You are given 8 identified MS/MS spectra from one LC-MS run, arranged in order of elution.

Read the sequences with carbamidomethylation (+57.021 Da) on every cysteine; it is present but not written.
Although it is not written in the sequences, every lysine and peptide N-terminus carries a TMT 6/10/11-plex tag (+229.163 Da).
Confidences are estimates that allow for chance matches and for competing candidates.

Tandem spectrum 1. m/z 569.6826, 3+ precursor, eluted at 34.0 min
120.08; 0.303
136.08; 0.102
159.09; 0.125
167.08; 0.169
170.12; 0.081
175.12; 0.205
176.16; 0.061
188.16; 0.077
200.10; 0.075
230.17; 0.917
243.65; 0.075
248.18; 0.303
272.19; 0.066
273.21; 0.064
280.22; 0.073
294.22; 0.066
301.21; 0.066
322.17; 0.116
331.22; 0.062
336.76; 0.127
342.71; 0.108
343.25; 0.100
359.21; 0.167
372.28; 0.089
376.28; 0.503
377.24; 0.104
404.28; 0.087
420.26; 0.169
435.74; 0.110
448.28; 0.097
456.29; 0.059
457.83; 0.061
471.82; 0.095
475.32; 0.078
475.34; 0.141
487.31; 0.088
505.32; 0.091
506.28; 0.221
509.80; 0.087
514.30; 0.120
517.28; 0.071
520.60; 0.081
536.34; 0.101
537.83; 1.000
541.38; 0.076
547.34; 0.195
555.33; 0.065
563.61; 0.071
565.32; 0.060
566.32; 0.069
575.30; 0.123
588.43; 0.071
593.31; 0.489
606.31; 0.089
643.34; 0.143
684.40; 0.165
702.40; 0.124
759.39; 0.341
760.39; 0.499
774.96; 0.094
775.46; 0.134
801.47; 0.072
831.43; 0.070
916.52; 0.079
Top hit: KILEEMEK
Confidence in the match: 0.85
Other contenders: KLLEEMEK [0.05]
Mods: only the fixed ones | Theoretical neutral mass: 1706.0257 Da | Neutral mass: 1706.026 Da
Marked peaks, taking the likeliest candidate:
| m/z | ion |
|---|---|
| 230.17 | tag ion |
| 376.28 | y1 |
| 536.34 | b5^2 |
| 471.82 | b4^2 |
| 505.32 | y2 |
| 487.31 | y2-H2O |
| 294.22 | b1^2 |

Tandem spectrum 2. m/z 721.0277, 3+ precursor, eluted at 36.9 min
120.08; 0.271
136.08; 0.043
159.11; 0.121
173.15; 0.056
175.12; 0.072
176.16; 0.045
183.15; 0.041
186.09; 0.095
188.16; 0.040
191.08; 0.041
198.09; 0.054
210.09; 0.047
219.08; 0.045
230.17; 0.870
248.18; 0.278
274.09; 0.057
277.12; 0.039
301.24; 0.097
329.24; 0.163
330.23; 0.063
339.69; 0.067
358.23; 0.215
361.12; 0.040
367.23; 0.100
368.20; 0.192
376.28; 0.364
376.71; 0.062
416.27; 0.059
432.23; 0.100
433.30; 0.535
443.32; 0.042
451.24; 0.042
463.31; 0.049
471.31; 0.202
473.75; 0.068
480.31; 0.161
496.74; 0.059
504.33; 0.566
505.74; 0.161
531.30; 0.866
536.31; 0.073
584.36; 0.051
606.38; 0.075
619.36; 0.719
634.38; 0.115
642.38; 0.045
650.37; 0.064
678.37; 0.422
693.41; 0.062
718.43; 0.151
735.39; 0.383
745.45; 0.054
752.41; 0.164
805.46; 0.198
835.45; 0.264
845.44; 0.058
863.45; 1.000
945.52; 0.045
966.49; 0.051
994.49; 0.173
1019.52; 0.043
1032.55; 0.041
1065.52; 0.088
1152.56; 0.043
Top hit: VSDFGQMASGM[Oxidation]SVDAGK
Confidence in the match: 0.98
Mods: oxidation on M11 | Theoretical neutral mass: 2160.0597 Da | Neutral mass: 2160.061 Da
Marked peaks:
| m/z | ion |
|---|---|
| 863.45 | b6 |
| 230.17 | tag ion |
| 531.30 | b3 |
| 619.36 | y4 |
| 504.33 | y3 |
| 433.30 | y2 |
| 678.37 | b4 |
| 735.39 | b5 |
| 376.28 | y1 |
| 120.08 | imm. F |
| 835.45 | a6 |
| 805.46 | y6 |
| 994.49 | b7 |
| 329.24 | b1 |
| 718.43 | y5 |
| 301.24 | a1 |
| 186.09 | int. GQ |
| 1065.52 | b8 |
| 650.37 | a4 |
| 416.27 | b2 |
| 845.44 | b6-H2O |
| 966.49 | a7 |
| 945.52 | y8-CH4SO |
| 1152.56 | b9 |
| 1032.55 | y9-CH4SO |

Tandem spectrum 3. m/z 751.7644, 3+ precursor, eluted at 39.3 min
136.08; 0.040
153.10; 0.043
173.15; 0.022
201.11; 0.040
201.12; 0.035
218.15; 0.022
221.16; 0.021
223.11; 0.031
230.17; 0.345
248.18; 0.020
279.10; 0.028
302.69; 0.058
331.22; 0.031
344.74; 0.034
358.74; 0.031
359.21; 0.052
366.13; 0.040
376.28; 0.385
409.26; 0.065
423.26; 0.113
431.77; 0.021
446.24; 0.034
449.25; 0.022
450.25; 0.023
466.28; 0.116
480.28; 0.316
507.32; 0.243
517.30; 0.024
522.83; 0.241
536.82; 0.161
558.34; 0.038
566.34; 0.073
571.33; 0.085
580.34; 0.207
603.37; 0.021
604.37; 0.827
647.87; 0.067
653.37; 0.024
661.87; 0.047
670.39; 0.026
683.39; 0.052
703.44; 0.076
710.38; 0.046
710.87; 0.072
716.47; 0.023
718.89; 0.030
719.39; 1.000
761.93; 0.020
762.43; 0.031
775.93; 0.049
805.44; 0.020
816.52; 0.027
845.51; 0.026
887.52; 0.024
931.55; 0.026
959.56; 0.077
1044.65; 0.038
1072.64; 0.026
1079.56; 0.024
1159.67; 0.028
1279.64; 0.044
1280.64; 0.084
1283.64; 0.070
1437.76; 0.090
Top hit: EKENLSYDLVPMK
Confidence in the match: 0.99
Mods: only the fixed ones | Theoretical neutral mass: 2252.2695 Da | Neutral mass: 2252.271 Da
Marked peaks:
| m/z | ion |
|---|---|
| 719.39 | b8^2 |
| 604.37 | y3 |
| 376.28 | y1 |
| 230.17 | tag ion |
| 480.28 | b4^2 |
| 507.32 | y2 |
| 580.34 | b6^2 |
| 536.82 | b5^2 |
| 423.26 | b3^2 |
| 1437.76 | b8 |
| 571.33 | b6-H2O^2 |
| 959.56 | b4 |
| 703.44 | y4 |
| 710.87 | b8-NH3^2 |
| 647.87 | y9^2 |
| 302.69 | y3^2 |
| 359.21 | b1 |
| 775.93 | b9^2 |
| 661.87 | b7^2 |
| 710.38 | b8-H2O^2 |
| 366.13 | int. SYD |
| 136.08 | imm. Y |
| 1044.65 | a5 |
| 201.12 | int. LS |
| 331.22 | a1 |
| 358.74 | b2^2 |
| 1159.67 | b6 |
| 279.10 | int. YD |
| 816.52 | y5 |
| 845.51 | b3 |
| 1072.64 | b5 |
| 931.55 | y6 |
| 716.47 | b2 |

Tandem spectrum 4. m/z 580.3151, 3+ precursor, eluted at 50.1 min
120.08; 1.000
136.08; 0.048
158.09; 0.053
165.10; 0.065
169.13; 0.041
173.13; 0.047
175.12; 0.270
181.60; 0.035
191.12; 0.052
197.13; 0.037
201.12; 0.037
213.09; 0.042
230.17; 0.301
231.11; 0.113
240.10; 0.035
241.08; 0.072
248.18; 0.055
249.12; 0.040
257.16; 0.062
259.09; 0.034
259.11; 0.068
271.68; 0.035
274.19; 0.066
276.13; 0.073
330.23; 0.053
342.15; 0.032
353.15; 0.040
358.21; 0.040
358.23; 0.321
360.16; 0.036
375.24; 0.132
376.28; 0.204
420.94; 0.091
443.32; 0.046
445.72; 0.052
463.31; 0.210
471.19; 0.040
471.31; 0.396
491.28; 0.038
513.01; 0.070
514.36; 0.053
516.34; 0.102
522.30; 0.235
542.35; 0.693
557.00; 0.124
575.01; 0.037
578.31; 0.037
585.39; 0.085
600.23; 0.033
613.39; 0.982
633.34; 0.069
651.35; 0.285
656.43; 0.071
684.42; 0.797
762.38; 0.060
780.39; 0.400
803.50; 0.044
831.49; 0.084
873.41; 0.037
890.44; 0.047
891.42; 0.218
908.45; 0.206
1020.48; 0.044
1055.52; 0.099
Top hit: QLAAAFQEEFTVR
Confidence in the match: 0.99
Mods: only the fixed ones | Theoretical neutral mass: 1737.9253 Da | Neutral mass: 1737.923 Da
Marked peaks:
| m/z | ion |
|---|---|
| 120.08 | imm. F |
| 613.39 | b4 |
| 684.42 | b5 |
| 542.35 | b3 |
| 780.39 | y6 |
| 471.31 | b2 |
| 358.23 | b1 |
| 230.17 | tag ion |
| 651.35 | y5 |
| 175.12 | y1 |
| 522.30 | y4 |
| 891.42 | y7-NH3 |
| 908.45 | y7 |
| 375.24 | y3 |
| 231.11 | int. FT-H2O |
| 1055.52 | y8 |
| 585.39 | a4 |
| 831.49 | b6 |
| 276.13 | int. FQ |
| 241.08 | int. EE-H2O |
| 656.43 | a5 |
| 633.34 | y5-H2O |
| 274.19 | y2 |
| 257.16 | y2-NH3 |
| 762.38 | y6-H2O |
| 514.36 | a3 |
| 330.23 | a1 |
| 158.09 | y1-NH3 |
| 445.72 | y7-H2O^2 |
| 173.13 | int. TV-CO |
| 890.44 | y7-H2O |
| 443.32 | a2 |
| 803.50 | a6 |
| 358.21 | y3-NH3 |
| 249.12 | int. FT |
| 201.12 | int. TV |
| 259.09 | int. EE |

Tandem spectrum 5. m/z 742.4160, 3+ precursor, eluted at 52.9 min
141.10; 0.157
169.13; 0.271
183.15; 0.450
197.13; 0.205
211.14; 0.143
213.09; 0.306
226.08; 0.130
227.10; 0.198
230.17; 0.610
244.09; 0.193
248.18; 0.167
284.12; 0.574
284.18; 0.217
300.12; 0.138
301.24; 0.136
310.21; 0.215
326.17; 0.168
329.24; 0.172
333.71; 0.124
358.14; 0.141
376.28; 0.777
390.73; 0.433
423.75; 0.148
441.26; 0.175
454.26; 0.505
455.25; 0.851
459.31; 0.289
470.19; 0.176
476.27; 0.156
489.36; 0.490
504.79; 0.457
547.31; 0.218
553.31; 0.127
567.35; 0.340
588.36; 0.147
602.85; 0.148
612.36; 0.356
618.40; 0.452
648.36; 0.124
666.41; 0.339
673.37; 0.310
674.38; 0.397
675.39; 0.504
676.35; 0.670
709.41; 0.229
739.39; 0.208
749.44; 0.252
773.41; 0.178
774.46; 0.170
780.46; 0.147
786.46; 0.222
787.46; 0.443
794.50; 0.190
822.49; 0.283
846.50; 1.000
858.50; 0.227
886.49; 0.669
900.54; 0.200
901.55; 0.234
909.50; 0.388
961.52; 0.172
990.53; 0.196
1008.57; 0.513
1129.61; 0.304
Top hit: VM[Oxidation]AEPIPLPADPMELK
Confidence in the match: 0.99
Mods: oxidation on M2 | Theoretical neutral mass: 2224.2253 Da | Neutral mass: 2224.226 Da
Marked peaks:
| m/z | ion |
|---|---|
| 846.50 | y5 |
| 376.28 | y1 |
| 676.35 | b4 |
| 886.49 | b6 |
| 230.17 | tag ion |
| 284.12 | int. PAD |
| 489.36 | y2 |
| 618.40 | y3 |
| 612.36 | b4-CH4SO |
| 1129.61 | y8 |
| 822.49 | b6-CH4SO |
| 749.44 | y4 |
| 709.41 | b5-CH4SO |
| 858.50 | a6 |
| 547.31 | b3 |
| 773.41 | b5 |
| 961.52 | y6 |
| 329.24 | b1 |
| 476.27 | b2 |
| 423.75 | y5^2 |
| 358.14 | int. PME |
| 301.24 | a1 |
| 648.36 | a4 |

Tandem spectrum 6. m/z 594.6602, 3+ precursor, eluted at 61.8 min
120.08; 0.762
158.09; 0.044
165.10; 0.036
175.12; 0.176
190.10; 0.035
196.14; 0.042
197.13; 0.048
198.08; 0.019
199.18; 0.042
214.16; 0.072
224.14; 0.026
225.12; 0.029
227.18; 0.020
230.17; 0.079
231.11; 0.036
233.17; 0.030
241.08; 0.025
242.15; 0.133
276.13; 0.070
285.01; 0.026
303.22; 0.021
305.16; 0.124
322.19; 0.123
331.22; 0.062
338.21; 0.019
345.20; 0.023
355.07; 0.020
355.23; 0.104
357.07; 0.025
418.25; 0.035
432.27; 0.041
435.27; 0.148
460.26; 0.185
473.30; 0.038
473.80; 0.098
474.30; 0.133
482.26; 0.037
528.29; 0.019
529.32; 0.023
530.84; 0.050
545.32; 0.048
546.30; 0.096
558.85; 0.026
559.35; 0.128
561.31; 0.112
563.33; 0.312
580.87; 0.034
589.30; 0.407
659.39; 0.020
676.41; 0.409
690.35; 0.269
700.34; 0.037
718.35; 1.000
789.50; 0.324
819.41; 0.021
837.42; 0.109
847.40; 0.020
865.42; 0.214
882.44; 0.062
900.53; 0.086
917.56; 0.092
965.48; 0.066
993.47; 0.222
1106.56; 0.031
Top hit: TEEEFQLLQIFR
Confidence in the match: 0.99
Mods: only the fixed ones | Theoretical neutral mass: 1780.9562 Da | Neutral mass: 1780.959 Da
Marked peaks:
| m/z | ion |
|---|---|
| 718.35 | b4 |
| 120.08 | imm. F |
| 676.41 | y5 |
| 589.30 | b3 |
| 789.50 | y6 |
| 563.33 | y4 |
| 690.35 | a4 |
| 993.47 | b6 |
| 865.42 | b5 |
| 460.26 | b2 |
| 175.12 | y1 |
| 435.27 | y3 |
| 242.15 | int. QL |
| 305.16 | y2-NH3 |
| 322.19 | y2 |
| 561.31 | a3 |
| 837.42 | a5 |
| 355.23 | int. QLL |
| 546.30 | y4-NH3 |
| 917.56 | y7 |
| 900.53 | y7-NH3 |
| 230.17 | tag ion |
| 214.16 | int. QL-CO |
| 276.13 | int. FQ |
| 965.48 | a6 |
| 331.22 | b1 |
| 545.32 | y4-H2O |
| 158.09 | y1-NH3 |
| 199.18 | int. LL-CO |
| 432.27 | a2 |
| 700.34 | b4-H2O |
| 418.25 | y3-NH3 |
| 1106.56 | b7 |
| 303.22 | a1 |
| 659.39 | y5-NH3 |
| 847.40 | b5-H2O |
| 227.18 | int. LL |

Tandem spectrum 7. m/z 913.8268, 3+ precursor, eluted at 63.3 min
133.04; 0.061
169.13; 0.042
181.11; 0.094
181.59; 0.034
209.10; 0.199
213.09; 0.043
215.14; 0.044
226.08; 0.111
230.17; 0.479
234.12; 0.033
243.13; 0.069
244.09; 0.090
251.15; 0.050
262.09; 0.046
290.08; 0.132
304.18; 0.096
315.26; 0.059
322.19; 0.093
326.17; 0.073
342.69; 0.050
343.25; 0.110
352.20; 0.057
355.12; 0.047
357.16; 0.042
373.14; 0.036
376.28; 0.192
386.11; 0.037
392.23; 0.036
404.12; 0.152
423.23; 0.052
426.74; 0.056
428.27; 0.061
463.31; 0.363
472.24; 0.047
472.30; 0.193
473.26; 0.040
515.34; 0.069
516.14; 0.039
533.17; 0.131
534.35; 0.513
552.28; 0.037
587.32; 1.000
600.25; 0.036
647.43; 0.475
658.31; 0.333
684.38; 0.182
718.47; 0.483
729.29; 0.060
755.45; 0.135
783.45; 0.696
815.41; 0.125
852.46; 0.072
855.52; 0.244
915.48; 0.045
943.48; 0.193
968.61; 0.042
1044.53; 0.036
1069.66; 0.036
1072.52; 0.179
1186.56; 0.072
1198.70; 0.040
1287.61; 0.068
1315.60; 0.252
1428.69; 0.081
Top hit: LEDPVCENEILETLHAIASK
Confidence in the match: 0.99
Mods: only the fixed ones | Theoretical neutral mass: 2738.4566 Da | Neutral mass: 2738.459 Da
Marked peaks:
| m/z | ion |
|---|---|
| 587.32 | b3 |
| 783.45 | b5 |
| 534.35 | y3 |
| 718.47 | y5 |
| 230.17 | tag ion |
| 647.43 | y4 |
| 463.31 | y2 |
| 1315.60 | b9 |
| 855.52 | y6 |
| 209.10 | int. HA |
| 943.48 | b6 |
| 472.30 | b2 |
| 376.28 | y1 |
| 684.38 | b4 |
| 1072.52 | b7 |
| 404.12 | int. CEN |
| 755.45 | a5 |
| 290.08 | int. CE |
| 533.17 | int. CENE |
| 226.08 | int. EN-H2O |
| 343.25 | b1 |
| 181.11 | int. HA-CO |
| 322.19 | int. LHA |
| 244.09 | int. EN |
| 1428.69 | b10 |
| 1186.56 | b8 |
| 243.13 | int. EI |
| 1287.61 | a9 |
| 428.27 | y6^2 |
| 133.04 | imm. C(cam) |
| 729.29 | int. PVCENE |
| 315.26 | a1 |
| 352.20 | int. TLH |
| 423.23 | int. TLHA |
| 251.15 | int. LH |
| 355.12 | int. ENE-H2O |
| 262.09 | int. CE-CO |
| 915.48 | a6 |
| 215.14 | int. TL |
| 213.09 | int. DP |
| 357.16 | int. PVC |
| 968.61 | y7 |
| 1198.70 | y9 |
| 386.11 | int. CEN-H2O |
| 600.25 | int. PVCEN |
| 373.14 | int. ENE |
| 1044.53 | a7 |
| 1069.66 | y8 |

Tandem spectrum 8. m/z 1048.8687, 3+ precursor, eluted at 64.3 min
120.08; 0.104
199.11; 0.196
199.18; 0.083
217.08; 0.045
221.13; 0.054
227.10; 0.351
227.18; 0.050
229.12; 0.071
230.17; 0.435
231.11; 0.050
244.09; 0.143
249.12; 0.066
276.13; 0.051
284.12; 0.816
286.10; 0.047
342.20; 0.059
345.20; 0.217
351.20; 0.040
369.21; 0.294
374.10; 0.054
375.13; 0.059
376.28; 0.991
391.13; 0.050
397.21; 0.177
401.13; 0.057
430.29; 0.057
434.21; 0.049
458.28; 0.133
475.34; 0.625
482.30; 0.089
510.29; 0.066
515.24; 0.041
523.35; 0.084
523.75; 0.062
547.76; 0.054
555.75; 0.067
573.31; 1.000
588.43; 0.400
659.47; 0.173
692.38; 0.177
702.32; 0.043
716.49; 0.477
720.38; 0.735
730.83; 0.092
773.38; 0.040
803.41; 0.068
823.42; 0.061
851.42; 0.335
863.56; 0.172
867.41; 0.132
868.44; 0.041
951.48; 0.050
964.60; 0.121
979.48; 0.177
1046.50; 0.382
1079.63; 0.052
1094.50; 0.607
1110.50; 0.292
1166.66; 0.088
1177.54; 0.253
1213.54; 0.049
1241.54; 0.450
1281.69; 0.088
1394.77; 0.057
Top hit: DLDFMQDM[Oxidation]PEGLLLDSDTFGALVK
Confidence in the match: 0.95
Other contenders: DLDFM[Oxidation]QDMPEGLLLDSDTFGALVK [0.05]
Mods: oxidation on M8 | Theoretical neutral mass: 3143.5812 Da | Neutral mass: 3143.584 Da
Marked peaks, taking the likeliest candidate:
| m/z | ion |
|---|---|
| 573.31 | b3 |
| 376.28 | y1 |
| 284.12 | int. PEG |
| 720.38 | b4 |
| 475.34 | y2 |
| 1094.50 | b7 |
| 716.49 | y5 |
| 1241.54 | b8 |
| 230.17 | tag ion |
| 588.43 | y3 |
| 227.10 | int. PE |
| 851.42 | b5 |
| 1177.54 | b8-CH4SO |
| 345.20 | b1 |
| 199.11 | int. PE-CO |
| 979.48 | b6 |
| 692.38 | a4 |
| 397.21 | int. PEGL |
| 659.47 | y4 |
| 863.56 | y6 |
| 244.09 | int. QD |
| 458.28 | b2 |
| 964.60 | y7 |
| 120.08 | imm. F |
| 1281.69 | y10 |
| 1166.66 | y9 |
| 199.18 | int. LL-CO |
| 229.12 | int. LD |
| 249.12 | int. TF |
| 510.29 | int. PEGLL |
| 823.42 | a5 |
| 375.13 | int. MQD |
| 342.20 | int. LLD |
| 1394.77 | y11 |
| 430.29 | a2 |
| 221.13 | int. TF-CO |
| 1079.63 | y8 |
| 276.13 | int. FGA |
| 951.48 | a6 |
| 391.13 | int. QDM[Oxidation] |
| 227.18 | int. LL |
| 231.11 | int. TF-H2O |
| 1213.54 | a8 |
| 217.08 | int. DT |

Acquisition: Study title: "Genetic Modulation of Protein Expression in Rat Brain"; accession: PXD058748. This sample is of Rattus norvegicus origin. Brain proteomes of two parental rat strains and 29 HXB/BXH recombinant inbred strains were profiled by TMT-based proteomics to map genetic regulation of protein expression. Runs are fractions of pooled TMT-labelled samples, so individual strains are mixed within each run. Sample details: material: whole brain. Protease: trypsin. Spectra were acquired by HCD fragmentation; the instrument was Orbitrap Fusion.